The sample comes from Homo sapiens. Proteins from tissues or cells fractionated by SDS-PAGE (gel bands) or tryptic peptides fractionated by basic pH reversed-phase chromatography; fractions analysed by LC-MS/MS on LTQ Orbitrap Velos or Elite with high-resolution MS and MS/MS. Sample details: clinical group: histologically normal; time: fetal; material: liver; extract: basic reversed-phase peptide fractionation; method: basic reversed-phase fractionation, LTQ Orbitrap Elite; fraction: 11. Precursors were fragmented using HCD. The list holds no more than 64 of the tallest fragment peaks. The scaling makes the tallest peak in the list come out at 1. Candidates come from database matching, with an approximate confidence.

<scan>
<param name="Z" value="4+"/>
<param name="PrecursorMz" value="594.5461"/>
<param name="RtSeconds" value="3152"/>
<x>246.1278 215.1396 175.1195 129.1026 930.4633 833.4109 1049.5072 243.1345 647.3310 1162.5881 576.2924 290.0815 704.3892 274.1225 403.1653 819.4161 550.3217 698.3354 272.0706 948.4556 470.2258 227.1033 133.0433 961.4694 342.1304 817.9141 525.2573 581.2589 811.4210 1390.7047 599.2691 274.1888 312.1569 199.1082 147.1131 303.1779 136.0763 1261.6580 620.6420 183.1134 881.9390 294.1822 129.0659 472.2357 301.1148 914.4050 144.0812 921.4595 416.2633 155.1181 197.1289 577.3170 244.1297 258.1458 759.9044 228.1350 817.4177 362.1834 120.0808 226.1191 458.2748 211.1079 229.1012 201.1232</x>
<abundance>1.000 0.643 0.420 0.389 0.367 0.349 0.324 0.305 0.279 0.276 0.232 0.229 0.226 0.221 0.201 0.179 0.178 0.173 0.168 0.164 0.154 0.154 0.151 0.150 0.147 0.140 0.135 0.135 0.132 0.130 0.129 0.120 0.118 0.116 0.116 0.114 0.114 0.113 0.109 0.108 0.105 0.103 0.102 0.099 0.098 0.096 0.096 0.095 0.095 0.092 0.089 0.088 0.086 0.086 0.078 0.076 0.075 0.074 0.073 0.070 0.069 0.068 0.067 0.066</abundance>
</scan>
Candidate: LEC[+57.0215]LPEDKEVLTEDKC[+57.0215]LQR
Est. probability: 99%
Molecular formula: C99H167N27O36S2
Theoretical neutral mass: 2374.1508 Da
Error: +1.9 ppm
Protein: Ubiquitin-like modifier-activating enzyme 1 (UBA1, P22314)
Protein positions: 429-447
Organism: Homo sapiens
Measured neutral mass: 2374.155 Da
Order not shown by the fragments: L1-E2
Annotation: 133.0433 -> immonium C(cam); 175.1195 -> y1; 199.1082 -> internal-PE-CO; 215.1396 -> a2; 227.1033 -> internal-PE; 243.1345 -> b2; 244.1297 -> internal-DK; 246.1278 -> internal-C[+57.0215]L-CO; 258.1458 -> internal-KE; 272.0706 -> internal-EC[+57.0215]-H2O; 274.1225 -> internal-C[+57.0215]L; 290.0815 -> internal-EC[+57.0215]; 303.1779 -> y2; 342.1304 -> internal-PED; 403.1653 -> b3; 416.2633 -> y3; 470.2258 -> internal-PEDK; 525.2573 -> y8++; 576.2924 -> y4; 599.2691 -> internal-PEDKE; 620.6420 -> y15+++; 698.3354 -> internal-PEDKEV; 704.3892 -> y5; 759.9044 -> y12++; 817.4177 -> y13++; 817.9141 -> y13++ 13C; 819.4161 -> y6; 881.9390 -> y14++; 921.4595 -> y15-H2O++; 930.4633 -> y15++; 948.4556 -> y7; 1049.5072 -> y8; 1162.5881 -> y9; 1261.6580 -> y10; 1390.7047 -> y11